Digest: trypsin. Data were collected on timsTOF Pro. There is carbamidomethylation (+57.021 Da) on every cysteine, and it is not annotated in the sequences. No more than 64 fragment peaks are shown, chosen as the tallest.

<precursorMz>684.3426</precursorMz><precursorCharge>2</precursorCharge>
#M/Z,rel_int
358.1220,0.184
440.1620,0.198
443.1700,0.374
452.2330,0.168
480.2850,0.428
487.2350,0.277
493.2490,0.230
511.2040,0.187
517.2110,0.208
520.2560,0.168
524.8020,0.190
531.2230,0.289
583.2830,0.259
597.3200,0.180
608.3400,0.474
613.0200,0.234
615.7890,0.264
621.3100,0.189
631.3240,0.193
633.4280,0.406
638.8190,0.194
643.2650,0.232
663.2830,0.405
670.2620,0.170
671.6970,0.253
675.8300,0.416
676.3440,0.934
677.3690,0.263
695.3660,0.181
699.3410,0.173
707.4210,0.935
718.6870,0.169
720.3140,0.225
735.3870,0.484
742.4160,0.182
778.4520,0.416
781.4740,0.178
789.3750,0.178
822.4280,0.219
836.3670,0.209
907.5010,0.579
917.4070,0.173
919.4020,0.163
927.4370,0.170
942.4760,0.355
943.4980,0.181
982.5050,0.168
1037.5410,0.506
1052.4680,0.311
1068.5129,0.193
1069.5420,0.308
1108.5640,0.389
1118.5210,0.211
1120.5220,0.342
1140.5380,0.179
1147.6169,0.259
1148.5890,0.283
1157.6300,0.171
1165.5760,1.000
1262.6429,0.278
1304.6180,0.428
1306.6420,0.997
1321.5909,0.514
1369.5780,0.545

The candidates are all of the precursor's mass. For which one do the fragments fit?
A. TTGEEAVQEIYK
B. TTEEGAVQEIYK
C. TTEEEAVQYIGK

Best fit: C
Matched fragment ions of the b and y series: 3 for A, 3 for B and 7 for C.

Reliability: near certain
Fragment annotation: b4-H2O = 443.1700, y4 = 480.2850, y10 2+ = 583.2830, y5 = 608.3400, b6-H2O = 643.2650, precursor-NH3 2+ = 675.8300, y6 = 707.4210, y7 = 778.4520, y8 = 907.5010, y10 = 1165.5760